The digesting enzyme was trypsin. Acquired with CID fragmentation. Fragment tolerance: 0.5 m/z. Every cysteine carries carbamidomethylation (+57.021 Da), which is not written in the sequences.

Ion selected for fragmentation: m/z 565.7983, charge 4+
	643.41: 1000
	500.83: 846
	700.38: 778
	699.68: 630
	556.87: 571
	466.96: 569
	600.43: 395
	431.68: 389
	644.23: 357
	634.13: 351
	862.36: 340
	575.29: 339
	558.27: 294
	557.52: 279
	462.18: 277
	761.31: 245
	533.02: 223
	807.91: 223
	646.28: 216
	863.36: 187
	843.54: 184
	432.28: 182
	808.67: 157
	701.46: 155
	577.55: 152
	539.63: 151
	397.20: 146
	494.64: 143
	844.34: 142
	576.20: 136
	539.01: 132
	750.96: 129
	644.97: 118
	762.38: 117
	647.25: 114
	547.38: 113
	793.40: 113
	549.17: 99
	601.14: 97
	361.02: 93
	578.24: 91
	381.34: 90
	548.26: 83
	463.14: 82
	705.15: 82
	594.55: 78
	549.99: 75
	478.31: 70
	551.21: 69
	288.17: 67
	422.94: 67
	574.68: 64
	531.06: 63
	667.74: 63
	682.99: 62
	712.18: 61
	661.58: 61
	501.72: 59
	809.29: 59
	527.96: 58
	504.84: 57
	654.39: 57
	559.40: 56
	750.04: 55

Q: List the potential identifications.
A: KPSAHPPYFEMITDAITTLK [firm, 99%]

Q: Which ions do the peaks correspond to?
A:
m/z 288.17: y5^2+
m/z 361.02: y3
m/z 381.34: y7^2+
m/z 431.68: y8^2+
m/z 462.18: y4
m/z 463.14: y4 isotope
m/z 466.96: b12^3+
m/z 500.83: b13^3+
m/z 558.27: y5-NH3
m/z 559.40: y5-NH3 isotope
m/z 575.29: y5
m/z 576.20: y5 isotope
m/z 600.43: b16^3+
m/z 634.13: b17^3+ or b11-H2O^2+
m/z 643.41: b11^2+
m/z 646.28: y6
m/z 647.25: y6 isotope
m/z 699.68: b12^2+
m/z 761.31: y7
m/z 762.38: y7 isotope
m/z 807.91: b14^2+
m/z 843.54: b15^2+
m/z 862.36: y8
m/z 863.36: y8 isotope

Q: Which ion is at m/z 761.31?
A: Ion: y7. m/z: 761.31. Corresponds to the last 7 residues (DAITTLK), charge 1+.

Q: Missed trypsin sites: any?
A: It has none.